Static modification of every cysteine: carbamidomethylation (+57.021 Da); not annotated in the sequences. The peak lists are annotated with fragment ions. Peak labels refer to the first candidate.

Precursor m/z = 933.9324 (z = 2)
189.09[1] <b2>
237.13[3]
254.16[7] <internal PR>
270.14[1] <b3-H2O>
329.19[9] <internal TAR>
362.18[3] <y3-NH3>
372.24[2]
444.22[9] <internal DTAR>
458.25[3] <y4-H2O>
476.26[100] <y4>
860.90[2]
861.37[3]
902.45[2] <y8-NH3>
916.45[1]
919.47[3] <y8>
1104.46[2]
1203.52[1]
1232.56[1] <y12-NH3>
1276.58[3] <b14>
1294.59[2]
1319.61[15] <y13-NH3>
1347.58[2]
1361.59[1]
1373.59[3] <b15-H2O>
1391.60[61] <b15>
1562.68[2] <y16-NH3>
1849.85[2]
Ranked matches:
- STVGGESGSADTARDPRGF	0.60

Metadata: The sample was taken from Caenorhabditis elegans. The sample: strain: syp-4::ha(ie29); gfp::cosa-1(meIs8); genotype: HA-tagged SYP-4, GFP-tagged COSA-1; material: meiotic nuclei from germline; time: young adult (48 hours after L1); medium: peptone-enriched nematode growth medium with E. coli OP50; treatment: bait: anti-HA antibody (SYP-4::HA); extract: anti-HA immunoprecipitation, in-gel digestion. Digestion of the proteins employed chymotrypsin.